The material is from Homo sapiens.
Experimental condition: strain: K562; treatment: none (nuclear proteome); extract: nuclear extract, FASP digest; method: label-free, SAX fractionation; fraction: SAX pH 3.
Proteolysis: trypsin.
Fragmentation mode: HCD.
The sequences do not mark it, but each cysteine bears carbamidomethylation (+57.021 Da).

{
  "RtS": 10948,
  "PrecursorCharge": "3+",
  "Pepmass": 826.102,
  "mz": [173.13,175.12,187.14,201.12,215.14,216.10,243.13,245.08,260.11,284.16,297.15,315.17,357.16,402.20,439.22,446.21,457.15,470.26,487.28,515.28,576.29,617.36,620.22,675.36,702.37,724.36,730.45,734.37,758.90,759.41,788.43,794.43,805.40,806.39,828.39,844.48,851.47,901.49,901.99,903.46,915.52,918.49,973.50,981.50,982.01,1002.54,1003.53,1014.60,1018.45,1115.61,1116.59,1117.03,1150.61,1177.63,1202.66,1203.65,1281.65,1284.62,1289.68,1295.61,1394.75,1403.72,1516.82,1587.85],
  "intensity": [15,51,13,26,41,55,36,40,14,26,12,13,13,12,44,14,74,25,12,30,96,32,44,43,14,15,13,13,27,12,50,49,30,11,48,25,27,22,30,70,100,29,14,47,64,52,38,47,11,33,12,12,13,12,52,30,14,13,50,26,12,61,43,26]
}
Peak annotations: 175.12 is y1; 439.22 is y3; 576.29 is y4; 675.36 is y5; 788.43 is y6; 903.46 is y7; 1002.54 is y8; 1115.61 is y9; 1202.66 is y10; 1289.68 is y11; 1403.72 is y12; 702.37 is y12++; 1516.82 is y13; 758.90 is y13++; 1587.85 is y14; 794.43 is y14++; 901.49 is y16++; 981.50 is y17++; 201.12 is b2; 515.28 is b5; 284.16 is b3-H2O; 173.13 is a2; 487.28 is a5; 187.14 is int TL-CO; 215.14 is int TL; 216.10 is int TN; 260.11 is int VC; 297.15 is int TNV-H2O; 315.17 is int TNV; 402.20 is int STNV; 446.21 is int CTLA; 901.99 is y16++ isotope; 982.01 is y17++ isotope
Candidate peptides:
1) LSTNVCTLALNSSLVDLVHYTR (almost certain)
Formula: C107H178N30O35S; Explained intensity: 59%; Protein: AF4/FMR2 family member 1 (AFF1, P51825); Residues: 1176-1197; Organism: Homo sapiens; Precursor neutral mass: 2475.284 Da; Residues whose order the peaks leave open: L1-S2, T3-V5, T7-L8, Y20-T21